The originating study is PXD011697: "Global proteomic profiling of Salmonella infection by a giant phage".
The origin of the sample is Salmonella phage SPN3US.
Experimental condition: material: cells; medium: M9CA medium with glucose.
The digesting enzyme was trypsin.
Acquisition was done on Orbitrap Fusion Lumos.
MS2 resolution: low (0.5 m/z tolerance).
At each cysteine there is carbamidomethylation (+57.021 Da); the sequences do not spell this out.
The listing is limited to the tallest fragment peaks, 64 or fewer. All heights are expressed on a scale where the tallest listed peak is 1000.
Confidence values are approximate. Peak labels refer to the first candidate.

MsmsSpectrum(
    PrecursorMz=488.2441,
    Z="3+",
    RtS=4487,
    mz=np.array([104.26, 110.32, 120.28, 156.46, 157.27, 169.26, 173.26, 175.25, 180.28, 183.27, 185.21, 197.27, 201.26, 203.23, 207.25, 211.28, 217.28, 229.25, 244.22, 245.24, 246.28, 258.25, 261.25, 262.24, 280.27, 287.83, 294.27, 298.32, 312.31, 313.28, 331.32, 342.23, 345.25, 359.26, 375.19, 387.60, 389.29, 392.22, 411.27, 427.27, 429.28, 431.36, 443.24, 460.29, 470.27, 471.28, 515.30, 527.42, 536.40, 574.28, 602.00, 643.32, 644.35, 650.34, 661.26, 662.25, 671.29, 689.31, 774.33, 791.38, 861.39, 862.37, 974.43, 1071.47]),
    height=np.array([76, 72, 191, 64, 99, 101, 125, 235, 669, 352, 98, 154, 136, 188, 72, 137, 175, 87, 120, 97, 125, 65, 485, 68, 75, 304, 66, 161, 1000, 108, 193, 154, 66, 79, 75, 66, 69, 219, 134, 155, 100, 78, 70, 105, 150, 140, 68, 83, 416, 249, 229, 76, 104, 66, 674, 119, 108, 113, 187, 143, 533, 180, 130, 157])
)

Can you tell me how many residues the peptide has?
A total of 12 residues.

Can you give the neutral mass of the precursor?
Neutral mass = 3 × (m/z − 1.00728) = 1461.710 Da.

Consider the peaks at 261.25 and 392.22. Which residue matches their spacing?
They sit 130.97 apart, and that matches methionine (M) (residue mass 131.04).

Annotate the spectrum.
175.25 is y1, 312.31 is y2, 427.27 is y3, 574.28 is y4, 661.26 is y5, 331.32 is y5²⁺, 774.33 is y6, 387.60 is y6²⁺, 861.39 is y7, 431.36 is y7²⁺, 974.43 is y8, 1071.47 is y9, 536.40 is y9²⁺, 602.00 is y10²⁺, 261.25 is b2, 392.22 is b3, 689.31 is b6, 345.25 is b6²⁺, 294.27 is y2-H2O, 643.32 is y5-H2O, 527.42 is y9-H2O²⁺, 671.29 is b6-H2O, 287.83 is y4²⁺ or y7³⁺, 104.26 is immonium M, 110.32 is immonium H, 120.28 is immonium F, 662.25 is y5 isotope, 862.37 is y7 isotope

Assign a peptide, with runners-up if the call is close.
LM(ox)MPISLSFDHR (0.95); alternatively LMM(ox)PISLSFDHR (0.05)

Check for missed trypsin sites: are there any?
None were missed.